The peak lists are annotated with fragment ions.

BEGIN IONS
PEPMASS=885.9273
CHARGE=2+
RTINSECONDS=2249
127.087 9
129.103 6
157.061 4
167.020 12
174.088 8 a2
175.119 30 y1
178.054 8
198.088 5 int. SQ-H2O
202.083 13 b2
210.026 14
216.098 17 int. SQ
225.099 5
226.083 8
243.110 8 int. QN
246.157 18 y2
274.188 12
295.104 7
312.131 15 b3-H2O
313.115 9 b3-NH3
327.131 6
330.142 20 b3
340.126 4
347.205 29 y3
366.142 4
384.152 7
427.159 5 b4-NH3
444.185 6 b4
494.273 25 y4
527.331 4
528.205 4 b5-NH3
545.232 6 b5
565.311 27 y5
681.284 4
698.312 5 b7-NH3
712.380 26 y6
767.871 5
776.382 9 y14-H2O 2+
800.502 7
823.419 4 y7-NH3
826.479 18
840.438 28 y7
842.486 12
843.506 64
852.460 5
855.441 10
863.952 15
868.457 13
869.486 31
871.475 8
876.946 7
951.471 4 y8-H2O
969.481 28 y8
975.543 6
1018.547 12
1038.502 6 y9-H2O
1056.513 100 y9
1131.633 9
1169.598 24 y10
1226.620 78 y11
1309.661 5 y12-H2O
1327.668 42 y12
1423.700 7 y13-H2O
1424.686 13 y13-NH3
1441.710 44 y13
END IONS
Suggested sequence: NSQNTGLSEQFAFTAR [near certain]
Modified residues: none
Molecular formula: C75H115N23O27
Precursor mass error: +3.8 ppm
Intensity explained: 67%
From protein: Multicopper oxidase (NITINOP_1014, A0A0S4KPR2)
Protein's organism: Candidatus Nitrospira
Neutral mass: 1769.840 Da
Stretches of unproven order: N1-S2

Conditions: Sampled organism(s): Candidatus Nitrospira inopinata. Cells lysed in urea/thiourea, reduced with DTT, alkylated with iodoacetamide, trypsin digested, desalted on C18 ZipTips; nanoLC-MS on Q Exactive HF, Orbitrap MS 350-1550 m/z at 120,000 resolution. Digested with trypsin. Note that the data were acquired on Q Exactive HF with HCD fragmentation.